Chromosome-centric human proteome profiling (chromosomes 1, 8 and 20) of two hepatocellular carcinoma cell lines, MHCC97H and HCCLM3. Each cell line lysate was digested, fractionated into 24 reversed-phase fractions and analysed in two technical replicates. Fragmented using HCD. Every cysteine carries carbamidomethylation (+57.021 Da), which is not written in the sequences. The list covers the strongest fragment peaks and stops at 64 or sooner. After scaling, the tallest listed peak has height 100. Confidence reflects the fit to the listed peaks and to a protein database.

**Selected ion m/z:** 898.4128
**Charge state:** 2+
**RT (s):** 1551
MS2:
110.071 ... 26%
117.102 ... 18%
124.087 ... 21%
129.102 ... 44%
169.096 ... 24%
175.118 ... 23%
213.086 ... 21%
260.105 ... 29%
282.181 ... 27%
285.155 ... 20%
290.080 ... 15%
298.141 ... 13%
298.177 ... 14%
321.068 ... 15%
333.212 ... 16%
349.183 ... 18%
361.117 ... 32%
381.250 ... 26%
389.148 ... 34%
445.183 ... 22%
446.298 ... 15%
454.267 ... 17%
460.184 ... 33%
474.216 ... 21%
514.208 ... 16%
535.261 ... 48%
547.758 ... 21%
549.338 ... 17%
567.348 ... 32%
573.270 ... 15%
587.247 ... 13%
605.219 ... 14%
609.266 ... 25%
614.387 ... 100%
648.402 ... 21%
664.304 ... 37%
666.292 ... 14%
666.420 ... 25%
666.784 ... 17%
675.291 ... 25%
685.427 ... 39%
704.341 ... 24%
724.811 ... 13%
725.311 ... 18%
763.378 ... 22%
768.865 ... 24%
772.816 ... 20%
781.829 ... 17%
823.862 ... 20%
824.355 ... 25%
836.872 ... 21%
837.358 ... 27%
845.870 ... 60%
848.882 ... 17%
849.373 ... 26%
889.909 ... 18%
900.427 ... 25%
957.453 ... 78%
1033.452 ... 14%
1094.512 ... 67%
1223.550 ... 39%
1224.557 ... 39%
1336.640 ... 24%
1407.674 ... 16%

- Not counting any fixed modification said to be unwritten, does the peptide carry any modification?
  No, none to report.

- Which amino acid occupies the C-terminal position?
  R, that is, arginine.

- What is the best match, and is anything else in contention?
  VCEALEHGHVEWSSR
Probability correct: 0.99
Alternatives: n/a

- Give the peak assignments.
  y8 at 957.45 | y9 at 1094.51 | y4 at 535.26 | y10 iso1 at 1224.56 | y10 at 1223.55 | y5 at 664.30 | b3 at 389.15 | b4 at 460.18 | internal CEA at 361.12 | b2 at 260.11 | imm(H) at 110.07 | y7 at 900.43 | y13^2 at 768.87 | y12^2 at 704.34 | y11 at 1336.64 | y1 at 175.12 | y6 at 763.38 | y9^2 at 547.76 | y3 at 349.18 | y14^2 at 848.88 | y12 at 1407.67 | b5 at 573.27 | b9 at 1033.45

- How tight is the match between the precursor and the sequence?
  The m/z calculates to 898.4127, so the error is +0.2 ppm.

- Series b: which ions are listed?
  b2, b3, b4, b5 and b9.

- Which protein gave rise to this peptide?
  Prolyl 3-hydroxylase OGFOD1 (OGFOD1, Q8N543), residues 307 to 321.

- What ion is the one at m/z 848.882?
  mz=848.882; ion=y14^2; description=the last 14 residues (CEALEHGHVEWSSR), charge 2+